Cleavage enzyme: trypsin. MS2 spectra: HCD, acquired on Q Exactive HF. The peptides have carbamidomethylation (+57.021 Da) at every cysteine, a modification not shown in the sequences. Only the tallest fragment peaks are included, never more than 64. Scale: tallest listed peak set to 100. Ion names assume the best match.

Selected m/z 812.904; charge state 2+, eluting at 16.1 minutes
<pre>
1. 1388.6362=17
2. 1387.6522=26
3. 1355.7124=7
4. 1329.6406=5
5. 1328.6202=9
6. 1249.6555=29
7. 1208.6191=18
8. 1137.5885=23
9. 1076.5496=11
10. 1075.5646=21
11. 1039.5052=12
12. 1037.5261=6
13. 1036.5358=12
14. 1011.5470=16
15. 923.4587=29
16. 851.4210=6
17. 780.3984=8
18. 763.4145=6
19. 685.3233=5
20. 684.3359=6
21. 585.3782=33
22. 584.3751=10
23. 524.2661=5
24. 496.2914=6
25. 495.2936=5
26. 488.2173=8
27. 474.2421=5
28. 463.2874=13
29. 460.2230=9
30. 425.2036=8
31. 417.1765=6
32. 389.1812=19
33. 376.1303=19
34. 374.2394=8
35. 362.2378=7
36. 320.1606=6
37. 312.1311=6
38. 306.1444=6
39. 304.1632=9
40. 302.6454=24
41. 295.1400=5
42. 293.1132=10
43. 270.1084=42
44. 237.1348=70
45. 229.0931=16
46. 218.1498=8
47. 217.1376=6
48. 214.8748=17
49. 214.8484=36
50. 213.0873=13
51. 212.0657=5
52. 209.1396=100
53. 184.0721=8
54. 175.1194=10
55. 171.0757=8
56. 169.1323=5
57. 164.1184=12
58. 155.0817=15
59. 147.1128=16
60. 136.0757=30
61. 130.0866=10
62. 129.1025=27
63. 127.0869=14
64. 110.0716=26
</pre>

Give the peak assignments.
- 127.0869: a2
- 129.1025: y1-H2O
- 130.0866: y1-NH3
- 147.1128: y1
- 155.0817: b2
- 270.1084: b3
- 320.1606: FAT internal
- 362.2378: y3
- 389.1812: a4
- 417.1765: b4
- 463.2874: y4
- 488.2173: b5
- 684.3359: b7-H2O
- 923.4587: y8
- 1036.5358: y9
- 1137.5885: y10
- 1208.6191: y11
- 1355.7124: y12

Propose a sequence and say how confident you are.
GPDFATICNSVTSKK
Match confidence: 99%

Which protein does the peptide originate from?
Triosephosphate isomerase (LOC100829343, I1IS83), residues 285 to 299.

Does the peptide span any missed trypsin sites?
1, after K14.